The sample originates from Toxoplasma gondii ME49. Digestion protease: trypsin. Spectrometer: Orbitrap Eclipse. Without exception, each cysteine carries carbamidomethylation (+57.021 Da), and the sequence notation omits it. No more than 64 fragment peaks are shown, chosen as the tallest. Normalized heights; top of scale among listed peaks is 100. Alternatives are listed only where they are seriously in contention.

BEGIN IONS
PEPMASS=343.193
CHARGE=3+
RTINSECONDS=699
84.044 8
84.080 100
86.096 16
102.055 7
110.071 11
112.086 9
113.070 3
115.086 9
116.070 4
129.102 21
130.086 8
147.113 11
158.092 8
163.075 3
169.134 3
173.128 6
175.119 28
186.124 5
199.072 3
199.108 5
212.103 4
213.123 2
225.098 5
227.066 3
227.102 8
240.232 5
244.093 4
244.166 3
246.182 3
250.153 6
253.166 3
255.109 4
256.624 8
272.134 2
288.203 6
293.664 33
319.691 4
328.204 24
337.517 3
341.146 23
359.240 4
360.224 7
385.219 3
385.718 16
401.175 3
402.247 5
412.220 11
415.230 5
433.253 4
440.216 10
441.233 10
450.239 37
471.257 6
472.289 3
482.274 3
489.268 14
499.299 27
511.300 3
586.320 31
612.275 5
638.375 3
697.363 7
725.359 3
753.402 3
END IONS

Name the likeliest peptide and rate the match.
* KEDRPNLR (very strong)

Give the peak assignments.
{"175.119": "y1", "288.203": "y2", "402.247": "y3", "499.299": "y4", "250.153": "y4 2+", "328.204": "y5 2+", "385.718": "y6 2+", "450.239": "y7 2+", "158.092": "y1-NH3", "385.219": "y3-NH3", "482.274": "y4-NH3", "638.375": "y5-NH3", "319.691": "y5-NH3 2+", "753.402": "y6-NH3", "441.233": "y7-H2O 2+", "256.624": "b4-NH3 2+", "337.517": "prec-NH3 3+", "401.175": "internal-EDR", "84.044": "immonium E-H2O", "84.080": "immonium K-NH3", "86.096": "immonium L/I", "102.055": "immonium E", "112.086": "immonium R-NH3"}

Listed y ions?
y1, y2, y3, y4, y5, y6 and y7.

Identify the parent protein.
Uncharacterized protein (TGME49_212090, S8GEJ3), residues 442 to 449.

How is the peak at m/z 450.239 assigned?
At m/z 450.239: y7 2+, corresponding to the last 7 residues (EDRPNLR), charge 2+.